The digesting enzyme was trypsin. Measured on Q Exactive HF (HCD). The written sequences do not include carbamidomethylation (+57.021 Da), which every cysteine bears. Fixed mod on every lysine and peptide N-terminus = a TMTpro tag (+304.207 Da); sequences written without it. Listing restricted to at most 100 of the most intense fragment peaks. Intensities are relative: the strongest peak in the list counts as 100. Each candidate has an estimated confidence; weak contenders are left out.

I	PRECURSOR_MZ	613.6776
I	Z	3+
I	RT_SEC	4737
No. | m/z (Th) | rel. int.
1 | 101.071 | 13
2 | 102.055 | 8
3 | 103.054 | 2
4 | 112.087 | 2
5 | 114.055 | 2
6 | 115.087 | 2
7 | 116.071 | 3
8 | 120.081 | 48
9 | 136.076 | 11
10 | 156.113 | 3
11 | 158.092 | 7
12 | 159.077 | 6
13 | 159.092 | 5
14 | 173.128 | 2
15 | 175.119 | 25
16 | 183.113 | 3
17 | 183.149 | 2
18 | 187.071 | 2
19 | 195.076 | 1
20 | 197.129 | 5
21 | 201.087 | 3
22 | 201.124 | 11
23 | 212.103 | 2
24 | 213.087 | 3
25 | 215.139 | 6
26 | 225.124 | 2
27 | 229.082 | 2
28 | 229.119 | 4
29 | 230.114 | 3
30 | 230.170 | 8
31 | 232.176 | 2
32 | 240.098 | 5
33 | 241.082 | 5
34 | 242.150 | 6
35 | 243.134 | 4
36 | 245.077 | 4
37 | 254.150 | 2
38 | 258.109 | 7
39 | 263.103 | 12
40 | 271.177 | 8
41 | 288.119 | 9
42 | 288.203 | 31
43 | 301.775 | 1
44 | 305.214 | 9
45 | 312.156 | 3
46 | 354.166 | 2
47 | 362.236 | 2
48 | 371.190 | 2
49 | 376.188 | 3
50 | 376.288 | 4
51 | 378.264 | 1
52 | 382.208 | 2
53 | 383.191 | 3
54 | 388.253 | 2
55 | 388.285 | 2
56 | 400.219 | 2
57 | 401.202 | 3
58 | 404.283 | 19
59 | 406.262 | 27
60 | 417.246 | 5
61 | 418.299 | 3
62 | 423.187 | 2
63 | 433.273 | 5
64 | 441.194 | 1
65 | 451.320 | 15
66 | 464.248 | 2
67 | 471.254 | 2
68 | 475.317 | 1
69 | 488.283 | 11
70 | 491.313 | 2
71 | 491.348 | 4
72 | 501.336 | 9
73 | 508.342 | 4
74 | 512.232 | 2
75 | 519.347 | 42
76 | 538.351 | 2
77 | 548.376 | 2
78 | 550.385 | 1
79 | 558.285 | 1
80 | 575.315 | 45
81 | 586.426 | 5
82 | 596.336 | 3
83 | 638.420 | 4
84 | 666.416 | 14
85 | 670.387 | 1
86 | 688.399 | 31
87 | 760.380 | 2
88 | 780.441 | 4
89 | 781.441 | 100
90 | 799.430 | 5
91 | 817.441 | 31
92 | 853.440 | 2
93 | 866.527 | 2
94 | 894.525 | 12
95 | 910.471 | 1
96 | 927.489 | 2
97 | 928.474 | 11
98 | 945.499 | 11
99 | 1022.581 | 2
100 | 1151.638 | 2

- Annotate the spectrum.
  175.119 y(1) +R, 288.203 y(2) +I, 417.246 y(3) +E, 488.283 y(4) +A, 575.315 y(5) +S, 688.399 y(6) +I, 817.441 y(7) +E, 945.499 y(8) +Q, 406.262 b(1) +T, 519.347 b(2) +L, 666.416 b(3) +F, 781.441 b(4) +D, 894.525 b(5) +L, 1022.581 b(6) +Q, 158.092 y(1)-NH3, 271.177 y(2)-NH3, 400.219 y(3)-NH3, 471.254 y(4)-NH3, 558.285 y(5)-NH3, 670.387 y(6)-H2O, 799.430 y(7)-H2O, 927.489 y(8)-H2O, 928.474 y(8)-NH3, 464.248 y(8)-H2O^2, 501.336 b(2)-H2O, 378.264 a(1), 491.348 a(2), 638.420 a(3), 866.527 a(5), 159.077 int(SA), 173.128 int(IS-CO), 183.113 int(IS-H2O), 201.087 int(AE), 201.124 int(IS), 215.139 int(EI-CO), 225.124 int(EI-H2O), 229.119 int(DL), 230.114 int(QE-CO), 240.098 int(QE-H2O), 242.150 int(LQ), 243.134 int(EI), 258.109 int(QE), 263.103 int(FD), 288.119 int(SAE), 371.190 int(LQE), 376.188 int(LFD), 401.202 int(EISA), 101.071 immonium Q, 102.055 immonium E, 112.087 immonium R-NH3, 120.081 immonium F, 305.214 cleaved tag

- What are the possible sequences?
  #1 TLFDLQEISAEIR (almost certain)

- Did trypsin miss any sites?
  None.

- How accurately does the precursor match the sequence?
  The calculated m/z equals 613.6776; accordingly, the error equals 0.0 ppm.

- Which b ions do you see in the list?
  b1, b2, b3, b4, b5 and b6.